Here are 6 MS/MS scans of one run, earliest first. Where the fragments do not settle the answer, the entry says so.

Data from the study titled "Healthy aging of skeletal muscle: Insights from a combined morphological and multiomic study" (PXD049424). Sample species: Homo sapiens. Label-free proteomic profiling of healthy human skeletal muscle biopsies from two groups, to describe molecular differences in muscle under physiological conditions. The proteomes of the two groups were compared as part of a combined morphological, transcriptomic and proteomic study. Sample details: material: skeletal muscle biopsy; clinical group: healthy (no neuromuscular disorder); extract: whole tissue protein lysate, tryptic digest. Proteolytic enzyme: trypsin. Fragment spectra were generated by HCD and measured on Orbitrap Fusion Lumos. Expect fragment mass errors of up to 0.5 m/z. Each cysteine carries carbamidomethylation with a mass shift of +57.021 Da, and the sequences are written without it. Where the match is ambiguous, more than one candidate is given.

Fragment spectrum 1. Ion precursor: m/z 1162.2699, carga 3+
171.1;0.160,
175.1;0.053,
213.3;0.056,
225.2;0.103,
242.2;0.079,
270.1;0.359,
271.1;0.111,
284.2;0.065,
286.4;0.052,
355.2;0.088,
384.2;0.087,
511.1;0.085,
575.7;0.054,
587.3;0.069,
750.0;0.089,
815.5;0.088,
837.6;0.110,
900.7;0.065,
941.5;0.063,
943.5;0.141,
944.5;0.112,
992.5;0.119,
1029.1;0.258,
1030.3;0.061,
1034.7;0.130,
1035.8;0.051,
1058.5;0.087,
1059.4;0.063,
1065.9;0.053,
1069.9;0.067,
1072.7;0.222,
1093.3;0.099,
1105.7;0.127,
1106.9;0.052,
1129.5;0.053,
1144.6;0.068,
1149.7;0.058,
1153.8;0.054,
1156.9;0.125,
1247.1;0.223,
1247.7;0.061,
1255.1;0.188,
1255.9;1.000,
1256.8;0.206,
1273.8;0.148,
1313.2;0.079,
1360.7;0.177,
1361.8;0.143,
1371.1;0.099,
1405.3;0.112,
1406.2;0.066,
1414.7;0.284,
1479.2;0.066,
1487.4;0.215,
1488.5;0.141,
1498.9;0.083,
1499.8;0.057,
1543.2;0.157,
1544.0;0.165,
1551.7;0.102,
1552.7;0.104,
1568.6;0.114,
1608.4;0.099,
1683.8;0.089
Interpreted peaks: y1 +R = 175.1, y5 = 587.3, y7 +VQ[Deamidated] = 815.5, y13 = 1498.9, y13^2 = 750.0, y15 +NA = 1683.8, y18^2 +FLL = 1029.1, y19^2 +E = 1093.3, y22^2 +PKV = 1255.9, y22^3 = 837.6, y23^2 +D = 1313.2, y24^2 +D = 1371.1, y25^2 +S = 1414.7, y25^3 = 943.5, y26^3 +F = 992.5, y28^2 +IQ = 1608.4, y30^3 +AV = 1129.5, b2 +VA = 171.1, b3 +V = 270.1, b5 +IQ = 511.1, b21^2 = 1149.7, y3-H2O = 384.2, y25-H2O^2 = 1405.3, a3 = 242.2, a4 = 355.2, b10 or y28^3 = 1072.7, y27^2 or y14-H2O = 1551.7, y13 isotope = 1499.8
Hits:
* VAVIQFSDDPKVEFLLNAHSSKDEVQ[Deamidated]NAVQR (confidence 60%)
* VAVIQFSDDPKVEFLLN[Deamidated]AHSSKDEVQNAVQR (confidence 10%)

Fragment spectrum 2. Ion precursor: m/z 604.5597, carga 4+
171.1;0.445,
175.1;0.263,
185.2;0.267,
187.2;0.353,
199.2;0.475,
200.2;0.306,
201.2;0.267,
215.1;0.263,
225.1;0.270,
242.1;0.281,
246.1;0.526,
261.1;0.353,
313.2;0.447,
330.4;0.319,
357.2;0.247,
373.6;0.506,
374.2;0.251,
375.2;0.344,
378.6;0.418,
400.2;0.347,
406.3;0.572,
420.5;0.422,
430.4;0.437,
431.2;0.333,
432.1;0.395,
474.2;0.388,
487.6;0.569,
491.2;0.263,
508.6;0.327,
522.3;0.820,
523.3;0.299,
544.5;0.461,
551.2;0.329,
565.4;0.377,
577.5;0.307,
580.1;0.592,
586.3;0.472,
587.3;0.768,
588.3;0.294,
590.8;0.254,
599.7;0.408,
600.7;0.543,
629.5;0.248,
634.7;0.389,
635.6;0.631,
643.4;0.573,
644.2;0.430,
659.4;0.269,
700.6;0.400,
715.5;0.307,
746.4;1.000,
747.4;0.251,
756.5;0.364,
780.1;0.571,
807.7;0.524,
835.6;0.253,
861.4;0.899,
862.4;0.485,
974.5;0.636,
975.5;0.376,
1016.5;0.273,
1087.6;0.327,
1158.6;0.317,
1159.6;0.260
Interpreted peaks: y1 +R = 175.1, y2 +A = 246.1, y3 +E = 375.2, y4 +F = 522.3, y5 +H = 659.4, y6 +S = 746.4, y7 +D = 861.4, y8 +I = 974.5, y9 +L = 1087.6, y10 +A = 1158.6, y10^2 = 580.1, y12^2 +LQ = 700.6, b3 +RQN[Deamidated] = 400.2, b5 +KD = 643.4, b6 +L = 756.5, b8 +ME = 1016.5, b9^2 +L = 565.4, b10^2 +Q = 629.5, b14^2 = 835.6, y3-H2O = 357.2, y4 isotope = 523.3, y6 isotope = 747.4, y7 isotope = 862.4, y8 isotope = 975.5, y10 isotope = 1159.6
Hits:
* RQN[Deamidated]KDLMELQALIDSHFEAR (confidence 60%)
* RQ[Deamidated]NKDLMELQALIDSHFEAR (confidence 35%)

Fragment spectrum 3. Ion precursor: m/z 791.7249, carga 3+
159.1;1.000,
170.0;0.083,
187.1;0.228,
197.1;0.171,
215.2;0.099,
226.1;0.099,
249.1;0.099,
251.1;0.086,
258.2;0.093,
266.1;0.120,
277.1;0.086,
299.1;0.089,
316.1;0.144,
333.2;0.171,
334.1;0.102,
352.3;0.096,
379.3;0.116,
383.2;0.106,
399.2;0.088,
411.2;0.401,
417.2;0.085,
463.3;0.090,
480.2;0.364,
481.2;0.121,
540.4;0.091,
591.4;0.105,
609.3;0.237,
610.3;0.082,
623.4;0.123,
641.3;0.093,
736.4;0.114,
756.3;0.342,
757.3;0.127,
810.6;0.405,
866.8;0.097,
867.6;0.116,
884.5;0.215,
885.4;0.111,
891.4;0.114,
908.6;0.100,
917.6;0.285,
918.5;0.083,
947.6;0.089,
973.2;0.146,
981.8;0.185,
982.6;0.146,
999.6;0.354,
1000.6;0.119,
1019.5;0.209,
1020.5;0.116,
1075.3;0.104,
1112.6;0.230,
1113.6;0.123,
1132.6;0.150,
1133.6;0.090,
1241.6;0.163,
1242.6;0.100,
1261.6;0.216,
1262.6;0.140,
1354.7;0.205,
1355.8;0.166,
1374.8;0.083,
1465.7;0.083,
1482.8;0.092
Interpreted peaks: y3 +GEK = 333.2, y4 +F = 480.2, y5 +E = 609.3, y6 +F = 756.3, y7 +K = 884.5, y8 +D = 999.6, y9 +I = 1112.6, y10 +E = 1241.6, y11 +L = 1354.7, y12 +Q = 1482.8, y13^2 +H = 810.6, y15^2 +TL = 917.6, y16^2 +E[Dehydrated] = 973.2, b5 = 641.3, b7 +LH = 891.4, b8 +Q = 1019.5, b9 +L = 1132.6, b10 +E = 1261.6, b11 +I = 1374.8, b15^2 = 947.6, y2-H2O = 258.2, y4-NH3 = 463.3, y12-NH3 = 1465.7, y15-H2O^2 = 908.6, b3-H2O = 411.2, a2 or b3^2 = 215.2, b6-H2O or b12-H2O^2 = 736.4, immonium W = 159.1, y4 isotope = 481.2, y5 isotope = 610.3, y6 isotope = 757.3, y7 isotope = 885.4, y8 isotope = 1000.6, b8 isotope = 1020.5, y9 isotope = 1113.6, b9 isotope = 1133.6, y10 isotope = 1242.6, b10 isotope = 1262.6, y11 isotope = 1355.8
Hits:
* ELWE[Dehydrated]TLHQLEIDKFEFGEK (confidence 35%)
* ELWET[Dehydrated]LHQLEIDKFEFGEK (confidence 35%)
* E[Dehydrated]LWETLHQLEIDKFEFGEK (confidence 15%)

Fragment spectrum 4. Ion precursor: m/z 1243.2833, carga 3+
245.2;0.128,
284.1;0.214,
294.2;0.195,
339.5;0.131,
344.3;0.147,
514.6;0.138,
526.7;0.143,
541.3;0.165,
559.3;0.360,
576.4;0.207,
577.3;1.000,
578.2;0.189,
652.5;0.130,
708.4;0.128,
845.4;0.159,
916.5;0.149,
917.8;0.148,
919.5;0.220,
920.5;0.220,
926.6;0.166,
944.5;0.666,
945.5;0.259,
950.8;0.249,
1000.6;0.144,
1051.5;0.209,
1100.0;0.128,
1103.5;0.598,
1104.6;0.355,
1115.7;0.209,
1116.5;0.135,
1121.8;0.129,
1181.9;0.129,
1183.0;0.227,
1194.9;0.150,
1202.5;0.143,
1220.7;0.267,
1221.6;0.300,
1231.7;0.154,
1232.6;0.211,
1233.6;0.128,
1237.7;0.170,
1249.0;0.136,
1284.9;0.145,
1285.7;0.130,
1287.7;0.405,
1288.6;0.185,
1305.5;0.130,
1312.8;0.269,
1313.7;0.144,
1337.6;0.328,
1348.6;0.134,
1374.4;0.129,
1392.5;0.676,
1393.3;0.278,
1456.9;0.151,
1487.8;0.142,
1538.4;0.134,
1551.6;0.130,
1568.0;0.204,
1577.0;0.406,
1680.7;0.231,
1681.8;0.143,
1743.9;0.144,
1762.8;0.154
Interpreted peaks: y2 +FK = 294.2, y4 +PW = 577.3, y5 +M = 708.4, y7 +PN = 919.5, y9 +PS = 1103.5, y10 +E = 1232.6, y15 = 1762.8, y16^2 +H = 950.8, y19^2 +SGW = 1115.7, y21^2 +PI = 1220.7, y24^2 +PFV = 1392.5, b5 = 576.4, b8 +PAT = 845.4, b9 +V = 944.5, b12 +PFV = 1287.7, b24^2 = 1312.8, b9-H2O = 926.6, a9 = 916.5, y4-H2O or b5-NH3 = 559.3, b22-NH3^2 or b22-H2O^2 = 1183.0, y4 isotope = 578.2, b9 isotope = 945.5, y9 isotope = 1104.6, y10 isotope = 1233.6, b12 isotope = 1288.6
Hits:
* KIGYNPATVPFVPISGWHGDNMLEPSPNMPWFK isolated at M+1 (confidence 75%)
* KIGYNPATVPFVPISGWHGDN[Deamidated]MLEPSPNMPWFK (confidence 5%)

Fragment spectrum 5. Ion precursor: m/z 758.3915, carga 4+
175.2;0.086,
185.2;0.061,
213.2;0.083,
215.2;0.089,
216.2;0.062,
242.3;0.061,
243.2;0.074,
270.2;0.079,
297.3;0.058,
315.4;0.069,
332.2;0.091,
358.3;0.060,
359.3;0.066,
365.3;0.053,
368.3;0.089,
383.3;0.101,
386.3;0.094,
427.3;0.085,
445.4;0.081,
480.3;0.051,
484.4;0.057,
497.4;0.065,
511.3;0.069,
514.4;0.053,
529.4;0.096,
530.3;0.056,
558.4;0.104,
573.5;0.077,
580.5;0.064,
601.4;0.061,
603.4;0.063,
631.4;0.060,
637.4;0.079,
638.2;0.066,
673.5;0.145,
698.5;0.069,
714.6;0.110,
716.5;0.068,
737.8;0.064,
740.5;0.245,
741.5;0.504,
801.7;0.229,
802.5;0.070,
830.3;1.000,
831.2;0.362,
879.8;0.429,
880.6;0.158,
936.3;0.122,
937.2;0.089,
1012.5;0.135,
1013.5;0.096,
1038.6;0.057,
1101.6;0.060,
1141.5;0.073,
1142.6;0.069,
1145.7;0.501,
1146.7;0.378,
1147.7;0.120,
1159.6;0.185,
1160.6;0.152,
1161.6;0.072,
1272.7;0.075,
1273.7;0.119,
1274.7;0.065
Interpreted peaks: y3 +NAK = 332.2, y4 +I = 445.4, y5 +I = 558.4, y10 = 1145.7, y10^2 = 573.5, y11 +K = 1273.7, y15^2 = 801.7, y16^2 +G = 830.3, y17^2 +V = 879.8, y18^2 +L = 936.3, b2 +EL = 243.2, b5 +ASQ = 529.4, b7 +PD = 741.5, b10 +VDG = 1012.5, b11 +F = 1159.6, b12 +L = 1272.7, y4-H2O = 427.3, b4-H2O = 383.3, b5-H2O = 511.3, b11-H2O = 1141.5, a2 = 215.2, y6 or y19^3 = 673.5, b10 isotope = 1013.5, y10 isotope = 1146.7, b11 isotope = 1160.6, y11 isotope = 1274.7
Hits:
* ELASQPDVDGFLVGGASLKPEFVDIINAK isolated at M+1 (confidence 30%)

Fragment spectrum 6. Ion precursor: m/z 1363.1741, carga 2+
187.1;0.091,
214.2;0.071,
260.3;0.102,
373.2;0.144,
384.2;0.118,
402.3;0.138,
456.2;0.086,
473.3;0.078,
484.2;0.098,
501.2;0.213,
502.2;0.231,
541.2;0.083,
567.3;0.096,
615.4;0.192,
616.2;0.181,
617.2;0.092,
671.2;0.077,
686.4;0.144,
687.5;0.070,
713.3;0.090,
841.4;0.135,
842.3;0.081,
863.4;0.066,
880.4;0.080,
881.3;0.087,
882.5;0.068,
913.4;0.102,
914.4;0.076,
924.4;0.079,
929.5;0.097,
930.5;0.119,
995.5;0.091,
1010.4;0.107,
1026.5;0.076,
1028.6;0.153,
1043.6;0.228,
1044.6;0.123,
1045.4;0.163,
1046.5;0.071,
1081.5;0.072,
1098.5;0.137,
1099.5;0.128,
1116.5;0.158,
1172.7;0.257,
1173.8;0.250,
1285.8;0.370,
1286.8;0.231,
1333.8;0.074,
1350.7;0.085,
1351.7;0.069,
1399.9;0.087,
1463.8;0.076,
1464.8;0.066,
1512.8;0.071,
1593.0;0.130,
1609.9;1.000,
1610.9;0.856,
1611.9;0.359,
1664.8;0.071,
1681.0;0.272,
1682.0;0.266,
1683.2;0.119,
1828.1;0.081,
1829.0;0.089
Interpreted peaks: y2 +LK = 260.3, y3 +L = 373.2, y4 +E = 502.2, y5 +L = 615.4, y6 +A = 686.4, y8 +NE = 929.5, y9 +N = 1043.6, y10 +E = 1172.7, y11 +L = 1285.8, y13 +NI = 1512.8, y14 +P = 1609.9, y15 +A = 1681.0, y16 +F = 1828.1, b2 +DA = 187.1, b4 +TN = 402.3, b5 +V = 501.2, b9 = 841.4, b11 +GF = 1045.4, b12 +A = 1116.5, y9-NH3 = 1026.5, y14-NH3 = 1593.0, b4-H2O = 384.2, b5-NH3 = 484.2, b6-NH3 = 541.2, b10-H2O = 880.4, b10-NH3 = 881.3, b12-H2O = 1098.5, b17-H2O = 1664.8, a5 = 473.3, y6 isotope = 687.5, b9 isotope = 842.3, y9 isotope = 1044.6, b11 isotope = 1046.5, y11 isotope = 1286.8, y14 isotope = 1610.9, y15 isotope = 1682.0, y16 isotope = 1829.0
Hits:
* DATNVGD[Dehydrated]EGGFAPNILENNEALELLK (confidence 65%)
* DATNVGDE[Dehydrated]GGFAPNILENNEALELLK (confidence 20%)